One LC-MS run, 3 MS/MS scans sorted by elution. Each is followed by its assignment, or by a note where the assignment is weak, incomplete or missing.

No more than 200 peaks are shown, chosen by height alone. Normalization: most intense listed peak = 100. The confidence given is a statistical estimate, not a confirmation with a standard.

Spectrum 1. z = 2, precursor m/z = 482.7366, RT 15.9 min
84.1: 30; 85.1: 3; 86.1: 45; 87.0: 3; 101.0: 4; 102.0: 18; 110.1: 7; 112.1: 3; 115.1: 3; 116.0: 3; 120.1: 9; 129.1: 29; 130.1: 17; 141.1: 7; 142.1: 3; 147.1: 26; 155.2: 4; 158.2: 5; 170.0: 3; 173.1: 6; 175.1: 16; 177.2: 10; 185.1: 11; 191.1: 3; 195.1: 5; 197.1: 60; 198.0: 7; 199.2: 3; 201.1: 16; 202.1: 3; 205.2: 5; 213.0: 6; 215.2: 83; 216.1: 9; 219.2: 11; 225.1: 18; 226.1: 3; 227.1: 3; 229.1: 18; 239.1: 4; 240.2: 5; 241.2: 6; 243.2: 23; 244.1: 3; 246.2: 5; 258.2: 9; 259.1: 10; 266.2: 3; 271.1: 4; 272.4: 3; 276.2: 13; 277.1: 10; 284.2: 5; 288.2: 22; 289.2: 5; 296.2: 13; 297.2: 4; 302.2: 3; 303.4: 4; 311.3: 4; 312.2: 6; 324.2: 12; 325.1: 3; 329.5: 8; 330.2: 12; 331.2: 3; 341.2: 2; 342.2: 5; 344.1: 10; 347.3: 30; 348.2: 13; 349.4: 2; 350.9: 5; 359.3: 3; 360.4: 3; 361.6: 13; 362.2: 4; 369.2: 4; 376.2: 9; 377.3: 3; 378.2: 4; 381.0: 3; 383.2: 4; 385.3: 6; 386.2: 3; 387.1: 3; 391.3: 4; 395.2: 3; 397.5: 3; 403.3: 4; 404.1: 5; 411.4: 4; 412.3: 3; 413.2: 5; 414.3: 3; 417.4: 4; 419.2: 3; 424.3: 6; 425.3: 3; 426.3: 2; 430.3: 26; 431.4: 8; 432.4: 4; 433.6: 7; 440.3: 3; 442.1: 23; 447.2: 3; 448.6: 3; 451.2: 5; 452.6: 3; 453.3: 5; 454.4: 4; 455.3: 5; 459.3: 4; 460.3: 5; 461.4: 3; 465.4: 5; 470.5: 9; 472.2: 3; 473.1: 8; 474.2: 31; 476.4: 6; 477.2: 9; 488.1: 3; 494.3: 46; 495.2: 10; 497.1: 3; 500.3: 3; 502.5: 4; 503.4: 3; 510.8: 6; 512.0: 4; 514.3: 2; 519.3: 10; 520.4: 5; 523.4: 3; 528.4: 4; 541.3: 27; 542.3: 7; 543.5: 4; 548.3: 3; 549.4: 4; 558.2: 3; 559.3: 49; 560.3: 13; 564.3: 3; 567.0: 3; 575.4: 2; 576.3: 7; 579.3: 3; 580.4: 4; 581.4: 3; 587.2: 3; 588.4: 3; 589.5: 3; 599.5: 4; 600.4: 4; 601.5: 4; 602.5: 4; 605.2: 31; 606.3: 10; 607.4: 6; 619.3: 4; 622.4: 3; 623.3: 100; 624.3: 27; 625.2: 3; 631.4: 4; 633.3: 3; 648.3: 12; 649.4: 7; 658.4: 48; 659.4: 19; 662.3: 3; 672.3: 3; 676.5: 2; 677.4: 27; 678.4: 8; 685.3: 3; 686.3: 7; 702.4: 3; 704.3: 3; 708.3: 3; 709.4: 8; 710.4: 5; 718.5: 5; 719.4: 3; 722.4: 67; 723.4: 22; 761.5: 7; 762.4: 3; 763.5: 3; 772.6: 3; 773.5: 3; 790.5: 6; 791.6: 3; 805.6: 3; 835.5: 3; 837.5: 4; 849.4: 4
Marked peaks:
- 86.1: imm. L/I
- 102.0: a1+
- 129.1: y1-H2O+
- 147.1: y1+
- 215.2: a2+
- 225.1: b2-H2O+
- 243.2: b2+
- 258.2: y2-H2O+
- 276.2: y2+
- 324.2: b3-H2O+
- 330.2: y3-NH3+
- 347.3: y3+
- 453.3: b4-H2O+
- 474.2: parent-H2O++
- 477.2: y4-NH3+
- 494.3: y4+
- 495.2: y4+ M+1
- 623.3: y5+
- 624.3: y5+ M+1
- 722.4: y6+
- 723.4: y6+ M+1
Candidates, best first:
1. ELVEM[Oxidation]AEK | 0.95
Precursor error: +0.4 ppm | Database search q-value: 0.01 | Measured neutral mass: 963.459 Da

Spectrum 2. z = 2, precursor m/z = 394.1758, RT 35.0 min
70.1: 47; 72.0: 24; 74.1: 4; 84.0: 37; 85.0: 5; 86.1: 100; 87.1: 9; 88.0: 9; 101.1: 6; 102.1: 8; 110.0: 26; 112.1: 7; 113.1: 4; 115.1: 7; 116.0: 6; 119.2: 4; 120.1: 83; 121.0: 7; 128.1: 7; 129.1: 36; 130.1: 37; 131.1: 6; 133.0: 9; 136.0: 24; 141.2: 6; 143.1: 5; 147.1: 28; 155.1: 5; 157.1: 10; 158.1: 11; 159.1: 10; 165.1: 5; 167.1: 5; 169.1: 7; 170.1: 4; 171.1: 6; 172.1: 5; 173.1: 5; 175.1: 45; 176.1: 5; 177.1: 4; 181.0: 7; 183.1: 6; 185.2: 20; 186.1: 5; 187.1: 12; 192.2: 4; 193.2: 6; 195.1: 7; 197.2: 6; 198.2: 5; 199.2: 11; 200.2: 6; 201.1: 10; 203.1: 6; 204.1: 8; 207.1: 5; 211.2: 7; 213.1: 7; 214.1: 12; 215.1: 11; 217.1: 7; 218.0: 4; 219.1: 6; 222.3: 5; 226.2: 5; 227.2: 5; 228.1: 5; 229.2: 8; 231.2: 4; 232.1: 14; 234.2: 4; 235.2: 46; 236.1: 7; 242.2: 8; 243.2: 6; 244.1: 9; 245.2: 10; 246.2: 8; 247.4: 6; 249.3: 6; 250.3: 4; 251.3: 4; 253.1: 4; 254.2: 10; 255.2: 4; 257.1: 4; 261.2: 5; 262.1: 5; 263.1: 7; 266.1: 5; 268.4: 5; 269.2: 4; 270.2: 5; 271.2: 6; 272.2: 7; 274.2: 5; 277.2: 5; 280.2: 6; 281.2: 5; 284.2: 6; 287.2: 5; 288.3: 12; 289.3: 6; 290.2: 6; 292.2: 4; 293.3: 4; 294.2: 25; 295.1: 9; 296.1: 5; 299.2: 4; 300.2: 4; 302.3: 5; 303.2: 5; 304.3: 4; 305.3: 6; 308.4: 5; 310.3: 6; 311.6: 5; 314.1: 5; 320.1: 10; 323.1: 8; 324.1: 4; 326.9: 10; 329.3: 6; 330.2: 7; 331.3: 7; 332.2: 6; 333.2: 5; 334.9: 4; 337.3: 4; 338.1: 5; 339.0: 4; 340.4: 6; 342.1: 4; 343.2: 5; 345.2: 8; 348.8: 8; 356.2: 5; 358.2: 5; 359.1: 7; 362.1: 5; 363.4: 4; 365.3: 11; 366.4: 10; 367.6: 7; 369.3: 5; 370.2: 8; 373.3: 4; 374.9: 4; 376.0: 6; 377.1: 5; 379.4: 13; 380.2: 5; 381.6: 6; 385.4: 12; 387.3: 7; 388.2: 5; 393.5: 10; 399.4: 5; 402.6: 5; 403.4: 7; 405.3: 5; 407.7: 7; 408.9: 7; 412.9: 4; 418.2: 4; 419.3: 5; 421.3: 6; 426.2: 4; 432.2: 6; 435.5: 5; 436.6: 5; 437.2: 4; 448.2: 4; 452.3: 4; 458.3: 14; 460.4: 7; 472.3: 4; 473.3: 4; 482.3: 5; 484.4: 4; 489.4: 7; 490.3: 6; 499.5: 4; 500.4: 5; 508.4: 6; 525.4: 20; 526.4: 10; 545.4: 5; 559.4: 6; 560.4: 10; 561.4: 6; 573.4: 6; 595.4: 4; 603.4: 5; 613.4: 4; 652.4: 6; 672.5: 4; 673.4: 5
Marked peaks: none
Candidates, best first: unassigned
Measured neutral mass: 786.337 Da

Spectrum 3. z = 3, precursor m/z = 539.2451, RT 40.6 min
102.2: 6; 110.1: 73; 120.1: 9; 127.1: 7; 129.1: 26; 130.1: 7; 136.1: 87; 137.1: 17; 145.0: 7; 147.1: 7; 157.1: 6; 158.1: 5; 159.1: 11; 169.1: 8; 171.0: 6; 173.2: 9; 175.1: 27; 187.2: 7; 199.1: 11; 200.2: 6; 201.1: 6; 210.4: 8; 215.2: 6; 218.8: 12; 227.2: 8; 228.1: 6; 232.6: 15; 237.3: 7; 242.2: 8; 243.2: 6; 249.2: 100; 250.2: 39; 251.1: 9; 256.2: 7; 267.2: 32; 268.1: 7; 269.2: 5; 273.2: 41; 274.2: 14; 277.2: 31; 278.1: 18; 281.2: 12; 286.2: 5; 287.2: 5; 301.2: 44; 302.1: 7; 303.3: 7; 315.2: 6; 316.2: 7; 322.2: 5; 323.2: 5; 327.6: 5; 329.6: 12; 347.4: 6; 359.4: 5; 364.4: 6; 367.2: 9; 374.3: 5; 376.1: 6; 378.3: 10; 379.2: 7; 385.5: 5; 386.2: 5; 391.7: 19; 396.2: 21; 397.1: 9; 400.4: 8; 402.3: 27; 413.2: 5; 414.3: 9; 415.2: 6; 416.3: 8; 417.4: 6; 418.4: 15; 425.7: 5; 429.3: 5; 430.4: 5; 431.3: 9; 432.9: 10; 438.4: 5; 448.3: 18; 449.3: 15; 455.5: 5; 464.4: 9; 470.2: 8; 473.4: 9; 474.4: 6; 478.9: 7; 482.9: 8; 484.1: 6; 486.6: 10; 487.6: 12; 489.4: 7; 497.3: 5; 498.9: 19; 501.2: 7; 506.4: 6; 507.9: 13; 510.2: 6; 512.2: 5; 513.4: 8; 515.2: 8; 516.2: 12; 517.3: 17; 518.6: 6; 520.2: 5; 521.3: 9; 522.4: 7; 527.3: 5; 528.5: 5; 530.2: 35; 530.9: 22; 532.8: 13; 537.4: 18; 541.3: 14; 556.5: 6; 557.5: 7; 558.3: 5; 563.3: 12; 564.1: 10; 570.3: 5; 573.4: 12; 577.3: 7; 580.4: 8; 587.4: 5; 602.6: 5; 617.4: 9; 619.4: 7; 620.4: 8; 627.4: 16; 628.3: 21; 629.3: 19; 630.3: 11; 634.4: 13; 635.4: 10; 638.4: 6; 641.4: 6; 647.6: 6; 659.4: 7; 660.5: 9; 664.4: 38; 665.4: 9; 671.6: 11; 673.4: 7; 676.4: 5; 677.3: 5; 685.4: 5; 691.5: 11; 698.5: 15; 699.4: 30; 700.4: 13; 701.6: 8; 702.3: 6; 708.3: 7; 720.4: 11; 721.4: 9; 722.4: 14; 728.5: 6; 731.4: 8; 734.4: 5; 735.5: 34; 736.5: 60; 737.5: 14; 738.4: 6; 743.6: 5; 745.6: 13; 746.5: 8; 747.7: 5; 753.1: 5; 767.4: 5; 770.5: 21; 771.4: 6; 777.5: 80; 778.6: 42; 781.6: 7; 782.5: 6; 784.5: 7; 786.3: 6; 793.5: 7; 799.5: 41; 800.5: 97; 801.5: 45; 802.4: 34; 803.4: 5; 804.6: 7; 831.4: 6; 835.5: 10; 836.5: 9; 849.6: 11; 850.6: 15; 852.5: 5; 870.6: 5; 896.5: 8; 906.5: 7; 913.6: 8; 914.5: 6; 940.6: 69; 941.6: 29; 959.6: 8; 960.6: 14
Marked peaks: none
Candidates, best first: no peptide assigned
Measured neutral mass: 1614.713 Da

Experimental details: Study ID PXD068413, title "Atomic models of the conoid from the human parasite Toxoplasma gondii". Organism of origin: Toxoplasma gondii. Protease used: trypsin. MS used: Orbitrap Eclipse. Fragments were measured at unit resolution, so match them within 0.5 m/z.